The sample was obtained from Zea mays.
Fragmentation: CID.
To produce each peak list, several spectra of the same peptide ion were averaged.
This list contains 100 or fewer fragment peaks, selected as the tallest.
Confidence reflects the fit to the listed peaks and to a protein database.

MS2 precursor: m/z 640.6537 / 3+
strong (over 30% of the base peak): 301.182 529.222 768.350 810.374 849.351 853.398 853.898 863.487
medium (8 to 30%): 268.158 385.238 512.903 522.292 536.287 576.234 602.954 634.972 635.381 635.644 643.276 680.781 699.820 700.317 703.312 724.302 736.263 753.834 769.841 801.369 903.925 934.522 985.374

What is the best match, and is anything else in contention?
* LTAVHLIDAHLC(+57.02)C(+57.02)DPGK 0.99

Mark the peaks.
301.182 is y3, 576.234 is y5, 736.263 is y6, 849.351 is y7, 529.222 is y9²⁺, 643.276 is y11²⁺, 699.820 is y12²⁺, 768.350 is y13²⁺, 853.398 is y15²⁺, 903.925 is y16²⁺, 602.954 is y16³⁺, 385.238 is b4, 522.292 is b5, 635.381 is b6, 863.487 is b8, 934.522 is b9, 536.287 is b10²⁺, 810.374 is b14²⁺, 268.158 is b3-H2O, 801.369 is b14-H2O²⁺, 634.972 is precursor-NH3³⁺, 700.317 is y12²⁺+i, 853.898 is y15²⁺+i